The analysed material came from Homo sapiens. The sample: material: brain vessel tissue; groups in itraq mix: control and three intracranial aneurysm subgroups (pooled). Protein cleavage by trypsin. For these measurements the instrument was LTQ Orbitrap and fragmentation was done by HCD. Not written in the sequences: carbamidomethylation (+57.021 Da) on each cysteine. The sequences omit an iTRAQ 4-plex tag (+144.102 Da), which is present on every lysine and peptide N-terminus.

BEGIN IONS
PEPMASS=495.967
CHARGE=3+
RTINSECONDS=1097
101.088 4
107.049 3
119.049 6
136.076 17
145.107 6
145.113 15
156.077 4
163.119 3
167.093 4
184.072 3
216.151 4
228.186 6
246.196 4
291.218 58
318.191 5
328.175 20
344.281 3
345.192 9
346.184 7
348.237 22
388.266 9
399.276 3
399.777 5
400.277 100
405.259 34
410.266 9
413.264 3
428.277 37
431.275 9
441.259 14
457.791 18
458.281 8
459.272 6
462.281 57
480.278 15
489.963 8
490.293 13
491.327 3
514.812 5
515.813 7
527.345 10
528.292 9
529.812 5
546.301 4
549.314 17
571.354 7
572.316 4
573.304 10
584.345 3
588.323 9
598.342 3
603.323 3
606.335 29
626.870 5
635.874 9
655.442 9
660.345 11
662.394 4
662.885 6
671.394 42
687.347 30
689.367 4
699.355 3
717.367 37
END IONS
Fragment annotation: y1 +K at 291.218 | y2 +H at 428.277 | y3 +V at 527.345 | y4^2 +K at 400.277 | y5^2 +D at 457.791 | y6^2 +N at 514.812 | y7^2 +L at 571.354 | y8^2 +E at 635.874 | b1 +A at 216.151 | b2 +E at 345.192 | b3 +L at 458.281 | b4 +N at 572.316 | b5 +D at 687.347 | b6^2 +K at 480.278 | b7^2 +V at 529.812 | b8^2 +H at 598.342 | y2-H2O at 410.266 | y8-H2O^2 at 626.870 | parent-H2O^3 at 489.963 | parent-NH3^3 at 490.293
Proposed sequence: AELNDKVHK
Confidence in the match: fairly high
Bond coverage: 8 of 8; Protein: Myosin-11 (MYH11, P35749); Taxon: Homo sapiens; Neutral mass: 1484.879 Da